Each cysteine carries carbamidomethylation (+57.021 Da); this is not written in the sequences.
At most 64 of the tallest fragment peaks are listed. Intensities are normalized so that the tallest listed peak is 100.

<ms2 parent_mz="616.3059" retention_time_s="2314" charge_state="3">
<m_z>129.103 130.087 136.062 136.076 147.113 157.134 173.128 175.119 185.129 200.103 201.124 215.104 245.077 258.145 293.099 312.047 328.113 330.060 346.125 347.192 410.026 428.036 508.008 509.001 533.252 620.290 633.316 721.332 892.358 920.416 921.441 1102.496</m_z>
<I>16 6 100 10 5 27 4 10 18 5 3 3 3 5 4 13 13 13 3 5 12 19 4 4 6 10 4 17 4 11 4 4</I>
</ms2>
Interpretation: ALVDETVAQAQTSGEAEK, probability 90%
Mods: none | Chemical formula: C76H127N21O32 | Calculated monoisotopic mass: 1845.8956 Da | Precursor error: +0.1 ppm | Matched intensity: 40% | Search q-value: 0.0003 | Measured neutral mass: 1845.896 Da
Ion assignments:
147.113  y1
347.192  y3
533.252  y5
620.290  y6
721.332  y7
920.416  y9
185.129  b2
129.103  y1-H2O
130.087  y1-NH3
258.145  y2-H2O
1102.496  y11-NH3
157.134  a2
328.113  DET-H2O internal
346.125  DET internal

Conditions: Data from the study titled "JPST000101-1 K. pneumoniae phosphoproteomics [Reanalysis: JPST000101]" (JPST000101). The sample is from Klebsiella pneumoniae. The sample: extract: phosphopeptide enrichment. Protein cleavage by trypsin. The instrument in this experiment was TripleTOF 5600.